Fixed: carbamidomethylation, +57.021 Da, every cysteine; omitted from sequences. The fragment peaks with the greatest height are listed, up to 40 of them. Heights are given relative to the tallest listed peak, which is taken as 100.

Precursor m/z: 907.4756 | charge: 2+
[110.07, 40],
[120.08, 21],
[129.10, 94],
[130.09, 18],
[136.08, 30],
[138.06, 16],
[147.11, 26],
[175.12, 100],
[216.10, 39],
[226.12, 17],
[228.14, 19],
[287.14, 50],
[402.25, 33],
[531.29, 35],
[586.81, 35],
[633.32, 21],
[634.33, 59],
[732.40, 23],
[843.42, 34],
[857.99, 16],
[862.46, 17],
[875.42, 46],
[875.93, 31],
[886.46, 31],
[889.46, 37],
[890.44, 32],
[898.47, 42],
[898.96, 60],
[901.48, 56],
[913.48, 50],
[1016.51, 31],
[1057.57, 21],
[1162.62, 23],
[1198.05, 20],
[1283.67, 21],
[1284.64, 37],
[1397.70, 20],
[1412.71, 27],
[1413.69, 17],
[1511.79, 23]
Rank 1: SQALLERDGLAEEVQR, probability 99%
Chemical formula: C75H128N24O28 | Calculated monoisotopic mass: 1812.9330 Da | Precursor mass error: +2.0 ppm | Explained intensity: 50% | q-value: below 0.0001 | Protein's organism: Homo sapiens | Observed mass: 1812.937 Da
Fragment ions:
175.12	y_1
898.96	parent-NH3(2+)
901.48	y_8
287.14	b_3
913.48	b_8
898.47	parent-H2O(2+)
216.10	b_2
1284.64	y_11-NH3
586.81	y_10(2+)
531.29	y_4
402.25	y_3
1016.51	y_9
1412.71	b_13
1511.79	b_14
1283.67	b_12
1397.70	y_12-NH3
228.14	internal VQ

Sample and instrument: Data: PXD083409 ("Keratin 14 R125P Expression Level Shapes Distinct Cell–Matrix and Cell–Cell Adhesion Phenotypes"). The sample was taken from Homo sapiens. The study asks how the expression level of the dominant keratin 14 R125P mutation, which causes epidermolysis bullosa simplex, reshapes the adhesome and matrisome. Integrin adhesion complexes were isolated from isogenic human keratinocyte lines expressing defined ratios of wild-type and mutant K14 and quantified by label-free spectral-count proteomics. The sample: material: integrin adhesion complexes from keratinocytes; time: 72 h culture; extract: DTBP-crosslinked integrin adhesion complex isolation, in-gel trypsin digestion. Cleaved with trypsin. Instrument = Q Exactive HF.